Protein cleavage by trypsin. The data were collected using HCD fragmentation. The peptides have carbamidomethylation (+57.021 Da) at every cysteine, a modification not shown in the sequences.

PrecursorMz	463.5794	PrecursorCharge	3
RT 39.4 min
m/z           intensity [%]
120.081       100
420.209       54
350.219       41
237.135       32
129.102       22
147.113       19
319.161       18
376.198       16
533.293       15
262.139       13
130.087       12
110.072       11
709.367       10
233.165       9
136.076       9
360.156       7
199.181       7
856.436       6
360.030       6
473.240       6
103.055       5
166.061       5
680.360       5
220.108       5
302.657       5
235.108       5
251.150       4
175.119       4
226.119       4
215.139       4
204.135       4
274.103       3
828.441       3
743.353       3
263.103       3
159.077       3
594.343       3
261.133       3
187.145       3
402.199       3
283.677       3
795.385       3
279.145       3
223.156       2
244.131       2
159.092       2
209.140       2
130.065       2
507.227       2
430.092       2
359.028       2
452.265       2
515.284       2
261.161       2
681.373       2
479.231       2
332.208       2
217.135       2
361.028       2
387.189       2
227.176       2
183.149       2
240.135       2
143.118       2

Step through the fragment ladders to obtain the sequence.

The precursor is at m/z 463.5794, its charge is 3+, and its neutral mass is 1387.716 Da.

Take water plus a proton (19.018) as the start and read the y series from the C-terminus:
y1 147.113: +128.095 = K
y2 262.139: +115.026 = D
y3 319.161: +57.022 = G
y4 420.209: +101.048 = T
y5 533.293: +113.084 = L/I
y6 680.360: +147.067 = F
y7 795.385: +115.025 = D
MH+ exceeds the last y ion by 593.34, corresponding to a gap of unknown composition

The b series is read from the N-terminus and starts from a proton (1.007):
b2 237.135: +236.128 = a mass that would fit H + V
b3 350.219: +113.084 = L/I
b5 594.343: +244.124 = a mass that would fit F + P, or L/I + M
b6 709.367: +115.024 = D
b7 856.436: +147.069 = F

These singly charged ions give only part of the sequence: <gap 236.128>L<gap 244.124>DFLTGDK. Mass does not tell L from I, so L stands for either.

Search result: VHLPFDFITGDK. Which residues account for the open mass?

236.128 Da is VH, whose residues add up to 236.127.
244.124 Da is PF, whose residues add up to 244.121.
The whole peptide comes to 1387.714 Da, against 1387.716 measured.

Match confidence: almost certain, 99%
Labelled peaks:
- y1, 147.11
- y2, 262.14
- y3, 319.16
- y4, 420.21
- y5, 533.29
- y6, 680.36
- y7, 795.39
- b2, 237.14
- b3, 350.22
- b5, 594.34
- b6, 709.37
- b7, 856.44
- y1-18, 129.10
- y1-17, 130.09
- y2-18, 244.13
- y4-18, 402.20
- y5-18, 515.28
- b3-18, 332.21
- a2, 209.14
- a6, 681.37
- a7, 828.44
- int TG, 159.08
- int IT-28, 187.15
- int IT, 215.14
- int HL-28, 223.16
- int FI-28, 233.17
- int FD-28, 235.11
- int HL, 251.15
- int FI, 261.16
- int FD, 263.10
- int TGD, 274.10
- int PFD, 360.16
- int ITGD, 387.19
- int LPFD, 473.24
- int PFDF, 507.23
- H immonium, 110.07
- F immonium, 120.08